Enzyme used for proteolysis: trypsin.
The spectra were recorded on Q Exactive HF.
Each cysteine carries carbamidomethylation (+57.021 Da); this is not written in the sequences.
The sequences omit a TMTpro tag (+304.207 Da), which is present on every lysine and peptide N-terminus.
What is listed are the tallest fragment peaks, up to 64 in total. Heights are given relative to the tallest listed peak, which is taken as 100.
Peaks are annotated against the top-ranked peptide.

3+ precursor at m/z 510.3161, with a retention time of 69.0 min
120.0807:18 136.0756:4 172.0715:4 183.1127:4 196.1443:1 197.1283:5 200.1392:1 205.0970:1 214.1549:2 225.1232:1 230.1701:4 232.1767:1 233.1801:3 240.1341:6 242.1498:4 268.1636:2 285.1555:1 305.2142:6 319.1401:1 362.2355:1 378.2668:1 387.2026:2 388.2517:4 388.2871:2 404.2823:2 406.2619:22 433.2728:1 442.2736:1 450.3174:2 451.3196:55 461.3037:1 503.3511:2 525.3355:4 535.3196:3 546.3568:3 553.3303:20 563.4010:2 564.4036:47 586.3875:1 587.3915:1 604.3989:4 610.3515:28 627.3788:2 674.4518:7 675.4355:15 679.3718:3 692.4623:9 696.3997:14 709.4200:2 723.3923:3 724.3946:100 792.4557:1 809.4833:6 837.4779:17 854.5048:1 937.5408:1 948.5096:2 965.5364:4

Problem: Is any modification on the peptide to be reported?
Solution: No, none to report.

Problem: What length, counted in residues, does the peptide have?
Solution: 8 residues in total.

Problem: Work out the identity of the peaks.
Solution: immonium F at 120.0807; int GN at 172.0715; int FG at 205.0970; int LQ-CO at 214.1549; int LQ at 242.1498; int GNL at 285.1555; whole tag at 305.2142; int FGN at 319.1401; a1 at 378.2668; b1 at 406.2619; y1 at 451.3196; a2 at 525.3355; b2-H2O at 535.3196; b2 at 553.3303; y2 at 564.4036; b3 at 610.3515; y3-H2O at 674.4518; y3-NH3 at 675.4355; y3 at 692.4623; a4 at 696.3997; b4 at 724.3946; a5 at 809.4833; b5 at 837.4779; a6 at 937.5408; b6-NH3 at 948.5096; b6 at 965.5364

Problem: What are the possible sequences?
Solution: TFGNLQLK [high, 99%]

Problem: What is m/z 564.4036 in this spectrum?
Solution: m/z 564.4036 is identified as y2, representing the last 2 residues (LK), charge 1+.

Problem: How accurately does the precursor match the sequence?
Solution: From the calculated m/z, 510.3163, an error of -0.4 ppm follows.

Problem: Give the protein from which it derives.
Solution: Glutamate receptor ionotropic, NMDA 2B (Grin2b, Q00960), residues 969 to 976.

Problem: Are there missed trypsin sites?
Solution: No, none.